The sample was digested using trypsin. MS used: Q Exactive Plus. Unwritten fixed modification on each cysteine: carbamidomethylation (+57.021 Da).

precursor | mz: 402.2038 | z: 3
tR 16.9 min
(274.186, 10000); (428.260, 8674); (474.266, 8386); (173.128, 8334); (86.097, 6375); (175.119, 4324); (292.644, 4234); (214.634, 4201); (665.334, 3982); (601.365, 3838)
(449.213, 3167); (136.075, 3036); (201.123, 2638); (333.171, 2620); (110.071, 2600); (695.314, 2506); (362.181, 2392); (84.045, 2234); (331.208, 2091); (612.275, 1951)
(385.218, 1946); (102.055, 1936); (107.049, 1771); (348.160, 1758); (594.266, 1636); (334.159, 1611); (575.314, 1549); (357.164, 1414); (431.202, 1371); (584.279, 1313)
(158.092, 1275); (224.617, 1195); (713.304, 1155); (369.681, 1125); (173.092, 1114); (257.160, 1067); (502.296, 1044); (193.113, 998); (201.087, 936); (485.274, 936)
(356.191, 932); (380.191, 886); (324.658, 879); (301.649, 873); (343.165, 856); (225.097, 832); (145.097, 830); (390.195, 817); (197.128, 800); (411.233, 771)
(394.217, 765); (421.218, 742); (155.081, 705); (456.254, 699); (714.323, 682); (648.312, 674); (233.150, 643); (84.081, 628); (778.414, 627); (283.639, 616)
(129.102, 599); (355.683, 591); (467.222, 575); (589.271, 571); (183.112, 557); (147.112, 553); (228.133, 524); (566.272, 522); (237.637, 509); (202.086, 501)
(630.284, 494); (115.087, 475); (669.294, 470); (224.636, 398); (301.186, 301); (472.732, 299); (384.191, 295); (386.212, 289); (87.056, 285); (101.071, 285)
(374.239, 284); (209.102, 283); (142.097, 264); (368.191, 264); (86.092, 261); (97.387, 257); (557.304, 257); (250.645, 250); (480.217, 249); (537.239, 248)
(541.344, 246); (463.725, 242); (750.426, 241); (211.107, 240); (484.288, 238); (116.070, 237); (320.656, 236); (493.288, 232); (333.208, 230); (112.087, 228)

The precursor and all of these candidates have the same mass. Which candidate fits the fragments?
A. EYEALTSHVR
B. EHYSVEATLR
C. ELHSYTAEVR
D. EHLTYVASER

Final answer: C, ELHSYTAEVR.

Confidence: very strong, 99%
Explained peaks: 274.186 [y2], 474.266 [y4], 86.097 [imm. L/I], 175.119 [y1], 449.213 [b4-H2O], 136.075 [imm. Y], 110.071 [imm. H], 362.181 [b3-H2O], 84.045 [imm. E-H2O], 612.275 [b5-H2O], 385.218 [y3-H2O], 102.055 [a1], 575.314 [y5], 357.164 [b6-H2O++], 158.092 [y1-NH3], 257.160 [y2-NH3], 193.113 [y3-H2O++], 380.191 [b3], 456.254 [y4-H2O], 467.222 [b4], 237.637 [y4++], 630.284 [b5], 472.732 [y8-H2O++], 557.304 [y5-H2O], 112.087 [imm. R-NH3]
Probably co-isolated: KGHAVGDIPGVR (3+), giving 331.208 [y3], 394.217 [b4], 428.260 [y4], 493.288 [b5], 541.344 [y5], 665.334 [b7], 778.414 [b8]